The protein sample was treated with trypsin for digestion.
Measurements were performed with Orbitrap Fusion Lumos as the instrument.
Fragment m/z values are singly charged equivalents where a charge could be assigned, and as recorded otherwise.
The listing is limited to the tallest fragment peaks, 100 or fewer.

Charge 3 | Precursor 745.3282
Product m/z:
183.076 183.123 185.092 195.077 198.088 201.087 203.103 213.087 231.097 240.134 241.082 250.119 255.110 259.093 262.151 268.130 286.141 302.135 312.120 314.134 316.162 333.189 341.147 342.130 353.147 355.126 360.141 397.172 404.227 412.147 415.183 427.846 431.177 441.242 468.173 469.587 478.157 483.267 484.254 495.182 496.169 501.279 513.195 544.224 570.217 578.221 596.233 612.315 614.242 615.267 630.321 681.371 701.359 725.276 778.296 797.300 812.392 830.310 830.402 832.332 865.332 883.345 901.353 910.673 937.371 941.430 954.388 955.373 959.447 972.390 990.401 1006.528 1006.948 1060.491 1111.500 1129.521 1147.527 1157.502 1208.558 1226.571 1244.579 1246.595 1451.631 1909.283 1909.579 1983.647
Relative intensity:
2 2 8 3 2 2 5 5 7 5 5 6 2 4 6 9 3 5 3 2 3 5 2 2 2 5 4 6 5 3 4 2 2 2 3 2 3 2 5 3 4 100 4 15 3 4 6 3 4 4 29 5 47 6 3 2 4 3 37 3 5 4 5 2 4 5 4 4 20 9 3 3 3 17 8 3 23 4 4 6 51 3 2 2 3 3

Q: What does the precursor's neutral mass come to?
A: That works out to 2232.963 Da: (m/z − 1.00728) × 3.

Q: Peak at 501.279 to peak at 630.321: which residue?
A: The difference is 129.042, which corresponds to glutamate (E), residue mass 129.043.

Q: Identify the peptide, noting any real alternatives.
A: EENGTTEASAPSTEEAEPAASR
ID confidence: 0.99

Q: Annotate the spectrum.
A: 183.076 [internal-EA-18], 185.092 [internal-PS], 201.087 [internal-EA], 203.103 [internal-TT], 231.097 [a2], 240.134 [internal-PAA], 241.082 [b2-18], 259.093 [b2], 262.151 [y2], 268.130 [internal-PST-18], 286.141 [internal-PST], 302.135 [internal-TEA], 316.162 [y3-17], 333.189 [y3], 342.130 [internal-TEE-18], 355.126 [b3-18], 360.141 [internal-TEE], 404.227 [y4], 412.147 [b4-18], 415.183 [internal-PSTE], 431.177 [internal-TEEA], 483.267 [y5-18], 484.254 [y5-17], 501.279 [y5], 513.195 [b5-18], 544.224 [internal-PSTEE], 612.315 [y6-18], 614.242 [b6-18], 615.267 [internal-PSTEEA], 630.321 [y6], 701.359 [y7], 812.392 [y8-18], 830.402 [y8], 832.332 [b8], 901.353 [b9-18], 941.430 [y9-18], 959.447 [y9], 972.390 [b10-18], 990.401 [b10], 1060.491 [y10], 1129.521 [y11-18], 1147.527 [y11], 1226.571 [y12-18], 1244.579 [y12]

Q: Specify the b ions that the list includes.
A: b2, b8 and b10.

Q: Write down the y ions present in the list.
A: y2, y3, y4, y5, y6, y7, y8, y9, y10, y11 and y12.

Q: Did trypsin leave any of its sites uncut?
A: Zero missed sites.